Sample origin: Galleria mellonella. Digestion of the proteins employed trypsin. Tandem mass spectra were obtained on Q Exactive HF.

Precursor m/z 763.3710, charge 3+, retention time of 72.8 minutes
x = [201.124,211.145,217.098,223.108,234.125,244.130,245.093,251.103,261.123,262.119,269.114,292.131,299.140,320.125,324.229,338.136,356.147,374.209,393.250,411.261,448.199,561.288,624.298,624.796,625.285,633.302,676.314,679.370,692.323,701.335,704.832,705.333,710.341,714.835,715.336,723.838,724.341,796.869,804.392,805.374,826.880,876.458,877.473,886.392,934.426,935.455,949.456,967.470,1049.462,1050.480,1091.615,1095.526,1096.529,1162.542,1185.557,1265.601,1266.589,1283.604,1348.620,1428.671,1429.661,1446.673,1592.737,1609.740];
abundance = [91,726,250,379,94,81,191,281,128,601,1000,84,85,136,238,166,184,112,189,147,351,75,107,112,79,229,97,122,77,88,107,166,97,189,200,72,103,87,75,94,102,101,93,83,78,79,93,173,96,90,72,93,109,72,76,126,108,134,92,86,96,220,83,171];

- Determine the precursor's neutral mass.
  2287.091 Da [(m/z − 1.00728) × 3].

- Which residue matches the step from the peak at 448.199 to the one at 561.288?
  Gap 113.089: leucine or isoleucine (L/I), residue mass 113.084.

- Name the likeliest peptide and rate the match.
  FNWLDKYQTSYYPLLSSY
Assignment confidence: confident, 99%
Not ruled out: n/a

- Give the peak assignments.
  y2+	269.114
y3+	356.147
y6+	679.370
b2+	262.119
b3+	448.199
b4+	561.288
b5+	676.314
b7+	967.470
b8+	1095.526
b10+	1283.604
b11+	1446.673
b11++	723.838
b12+	1609.740
b12++	805.374
y2-H2O+	251.103
y3-H2O+	338.136
b2-NH3+	245.093
b7-H2O+	949.456
b10-H2O+	1265.601
b10-NH3+	1266.589
b10-H2O++	633.302
b11-H2O+	1428.671
b11-NH3+	1429.661
b11-H2O++	714.835
b11-NH3++	715.336
b12-NH3++	796.869
a2+	234.125
LS internal	201.124
PL internal	211.145
DK internal	244.130
YP internal	261.123
YQ internal	292.131
PLL internal	324.229
YPL internal	374.209
PLLS internal	411.261
b11++ isotope	724.341
b8+ isotope	1096.529

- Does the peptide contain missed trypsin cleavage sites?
  Cleavage did not occur after K6; the total is 1.